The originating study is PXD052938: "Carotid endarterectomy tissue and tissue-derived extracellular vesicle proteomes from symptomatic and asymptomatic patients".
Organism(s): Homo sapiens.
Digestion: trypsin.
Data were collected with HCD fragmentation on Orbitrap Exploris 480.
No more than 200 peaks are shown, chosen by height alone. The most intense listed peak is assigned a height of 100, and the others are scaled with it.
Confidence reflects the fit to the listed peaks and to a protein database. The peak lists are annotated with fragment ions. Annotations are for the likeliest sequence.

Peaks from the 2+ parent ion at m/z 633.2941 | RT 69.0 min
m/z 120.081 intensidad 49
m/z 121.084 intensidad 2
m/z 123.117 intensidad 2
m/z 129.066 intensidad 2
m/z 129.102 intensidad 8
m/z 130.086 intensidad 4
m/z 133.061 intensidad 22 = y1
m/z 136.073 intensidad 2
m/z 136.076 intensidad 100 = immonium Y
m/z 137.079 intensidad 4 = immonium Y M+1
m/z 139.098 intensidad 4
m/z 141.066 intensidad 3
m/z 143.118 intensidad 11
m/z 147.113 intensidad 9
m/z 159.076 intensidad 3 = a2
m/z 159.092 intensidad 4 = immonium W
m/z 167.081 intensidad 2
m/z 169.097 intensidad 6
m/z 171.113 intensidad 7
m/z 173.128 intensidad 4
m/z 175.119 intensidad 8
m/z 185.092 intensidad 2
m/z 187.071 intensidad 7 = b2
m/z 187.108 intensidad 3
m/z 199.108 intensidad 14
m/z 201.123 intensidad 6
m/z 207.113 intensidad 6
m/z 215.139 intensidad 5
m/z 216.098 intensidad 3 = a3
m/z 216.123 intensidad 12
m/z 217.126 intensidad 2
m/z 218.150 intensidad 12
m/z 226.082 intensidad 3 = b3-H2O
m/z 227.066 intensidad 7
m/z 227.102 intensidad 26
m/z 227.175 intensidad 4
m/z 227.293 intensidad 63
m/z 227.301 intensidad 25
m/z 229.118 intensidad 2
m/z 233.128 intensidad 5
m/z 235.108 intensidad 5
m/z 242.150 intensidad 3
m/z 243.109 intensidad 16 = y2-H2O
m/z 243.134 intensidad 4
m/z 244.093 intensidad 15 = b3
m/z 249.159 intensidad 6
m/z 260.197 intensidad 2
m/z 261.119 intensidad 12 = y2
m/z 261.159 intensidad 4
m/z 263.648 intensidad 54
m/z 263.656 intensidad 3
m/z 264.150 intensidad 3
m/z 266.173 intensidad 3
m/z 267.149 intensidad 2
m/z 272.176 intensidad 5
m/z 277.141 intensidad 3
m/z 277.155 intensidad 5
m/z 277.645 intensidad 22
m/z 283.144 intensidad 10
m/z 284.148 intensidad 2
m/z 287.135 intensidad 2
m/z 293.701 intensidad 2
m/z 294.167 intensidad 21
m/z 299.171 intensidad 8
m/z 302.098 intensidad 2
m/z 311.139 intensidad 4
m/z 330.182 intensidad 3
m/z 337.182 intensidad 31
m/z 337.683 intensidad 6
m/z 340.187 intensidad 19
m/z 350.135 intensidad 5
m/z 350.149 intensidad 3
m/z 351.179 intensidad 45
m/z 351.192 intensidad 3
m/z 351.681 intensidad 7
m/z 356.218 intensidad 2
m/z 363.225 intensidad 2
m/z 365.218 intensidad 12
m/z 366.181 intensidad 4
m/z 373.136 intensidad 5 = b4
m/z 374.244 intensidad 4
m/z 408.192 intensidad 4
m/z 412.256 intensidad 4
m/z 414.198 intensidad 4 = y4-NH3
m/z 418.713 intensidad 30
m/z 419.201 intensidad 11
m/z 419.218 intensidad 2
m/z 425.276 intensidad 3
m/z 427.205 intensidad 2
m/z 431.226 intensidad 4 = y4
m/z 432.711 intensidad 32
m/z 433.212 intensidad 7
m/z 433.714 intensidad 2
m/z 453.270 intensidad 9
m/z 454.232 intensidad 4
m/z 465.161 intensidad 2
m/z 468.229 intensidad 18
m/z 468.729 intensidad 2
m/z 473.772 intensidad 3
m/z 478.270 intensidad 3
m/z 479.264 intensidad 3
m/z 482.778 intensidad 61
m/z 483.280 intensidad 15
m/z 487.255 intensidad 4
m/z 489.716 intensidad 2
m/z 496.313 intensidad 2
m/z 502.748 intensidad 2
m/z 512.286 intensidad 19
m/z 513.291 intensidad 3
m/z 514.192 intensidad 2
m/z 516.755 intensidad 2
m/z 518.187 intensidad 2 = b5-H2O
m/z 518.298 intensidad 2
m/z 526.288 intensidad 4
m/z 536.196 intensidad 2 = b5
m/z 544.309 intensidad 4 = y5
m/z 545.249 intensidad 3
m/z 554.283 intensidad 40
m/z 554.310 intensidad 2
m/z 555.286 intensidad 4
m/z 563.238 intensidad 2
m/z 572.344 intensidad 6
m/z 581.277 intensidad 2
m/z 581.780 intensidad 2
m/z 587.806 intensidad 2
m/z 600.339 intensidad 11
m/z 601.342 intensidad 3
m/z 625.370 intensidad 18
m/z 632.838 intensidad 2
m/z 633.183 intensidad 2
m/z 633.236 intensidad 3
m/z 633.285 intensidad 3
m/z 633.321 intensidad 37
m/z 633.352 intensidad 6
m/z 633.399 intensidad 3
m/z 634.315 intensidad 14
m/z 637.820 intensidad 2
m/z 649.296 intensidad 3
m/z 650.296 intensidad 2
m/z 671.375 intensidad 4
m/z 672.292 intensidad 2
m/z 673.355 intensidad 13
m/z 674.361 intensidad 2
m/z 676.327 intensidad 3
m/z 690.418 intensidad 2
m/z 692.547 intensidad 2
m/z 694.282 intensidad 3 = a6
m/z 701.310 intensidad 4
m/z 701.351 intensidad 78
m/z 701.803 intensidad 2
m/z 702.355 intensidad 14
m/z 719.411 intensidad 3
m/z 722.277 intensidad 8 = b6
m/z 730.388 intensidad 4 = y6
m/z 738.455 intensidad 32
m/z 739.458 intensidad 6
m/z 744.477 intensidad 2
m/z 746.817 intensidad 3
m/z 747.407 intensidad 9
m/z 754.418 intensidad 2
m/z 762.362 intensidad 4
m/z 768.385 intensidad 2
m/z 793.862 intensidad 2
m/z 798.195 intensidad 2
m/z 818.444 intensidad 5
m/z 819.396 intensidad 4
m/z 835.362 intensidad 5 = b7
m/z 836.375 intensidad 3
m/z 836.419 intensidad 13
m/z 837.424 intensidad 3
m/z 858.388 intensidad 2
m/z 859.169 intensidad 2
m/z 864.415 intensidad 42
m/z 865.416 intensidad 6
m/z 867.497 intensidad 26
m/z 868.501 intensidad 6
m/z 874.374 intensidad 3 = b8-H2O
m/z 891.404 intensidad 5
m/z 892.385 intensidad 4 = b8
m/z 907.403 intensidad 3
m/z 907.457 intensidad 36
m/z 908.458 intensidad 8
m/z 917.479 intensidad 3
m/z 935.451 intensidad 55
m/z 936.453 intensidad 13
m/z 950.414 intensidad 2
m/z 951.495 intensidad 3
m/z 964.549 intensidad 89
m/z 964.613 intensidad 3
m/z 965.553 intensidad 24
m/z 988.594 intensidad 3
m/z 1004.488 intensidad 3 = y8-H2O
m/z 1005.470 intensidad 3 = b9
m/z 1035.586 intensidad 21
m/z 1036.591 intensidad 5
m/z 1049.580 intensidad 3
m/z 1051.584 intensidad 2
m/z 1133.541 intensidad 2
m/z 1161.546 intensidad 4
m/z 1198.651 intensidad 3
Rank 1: ADGEYWLGLQN
Certainty: 0.90
Alternatives: none in contention
PTMs: none
Calculated monoisotopic mass: 1264.5724 Da
Share of listed intensity explained: 13%
Backbone bonds with an ion: 9 of 10
From protein: Microfibril-associated glycoprotein 4 (MFAP4, P55083)
Residues: 106-116
Order not shown by the fragments: A1-D2